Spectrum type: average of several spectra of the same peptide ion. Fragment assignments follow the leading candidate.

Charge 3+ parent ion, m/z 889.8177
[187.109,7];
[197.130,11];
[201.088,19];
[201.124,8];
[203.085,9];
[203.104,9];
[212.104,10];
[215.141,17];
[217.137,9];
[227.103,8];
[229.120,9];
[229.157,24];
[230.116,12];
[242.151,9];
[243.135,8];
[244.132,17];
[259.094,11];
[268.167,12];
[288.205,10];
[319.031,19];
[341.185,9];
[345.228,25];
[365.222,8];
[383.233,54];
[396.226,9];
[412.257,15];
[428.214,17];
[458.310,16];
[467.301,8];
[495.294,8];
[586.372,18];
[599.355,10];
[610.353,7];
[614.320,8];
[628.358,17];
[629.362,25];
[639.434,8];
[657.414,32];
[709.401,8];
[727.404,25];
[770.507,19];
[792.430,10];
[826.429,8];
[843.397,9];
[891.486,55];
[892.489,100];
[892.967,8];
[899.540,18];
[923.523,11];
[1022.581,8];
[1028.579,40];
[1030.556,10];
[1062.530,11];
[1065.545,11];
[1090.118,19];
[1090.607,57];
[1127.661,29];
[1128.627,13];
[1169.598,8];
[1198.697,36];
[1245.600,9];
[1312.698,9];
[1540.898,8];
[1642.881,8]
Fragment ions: 288.205 = y2 +IR, 345.228 = y3 +G, 458.310 = y4 +L, 586.372 = y5 +Q, 657.414 = y6 +A, 770.507 = y7 +L, 899.540 = y8 +E, 1028.579 = y9 +E, 1127.661 = y10 +V, 1198.697 = y11 +A, 197.130 = b2 +PV, 212.104 = int(GGP), 412.257 = int(QLGI)
Best match: PVIVCSTGIGGPSTSIAVEELAQLGIR, 0.90
Modified residues: none
Calculated mass: 2666.4313 Da
Intensity explained: 26%
Cleavages seen: 11 of 26
Protein: Uridine phosphorylase (udp, P12758)
Residues: 61-87

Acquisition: The material is from Escherichia coli. Fragmentation: HCD.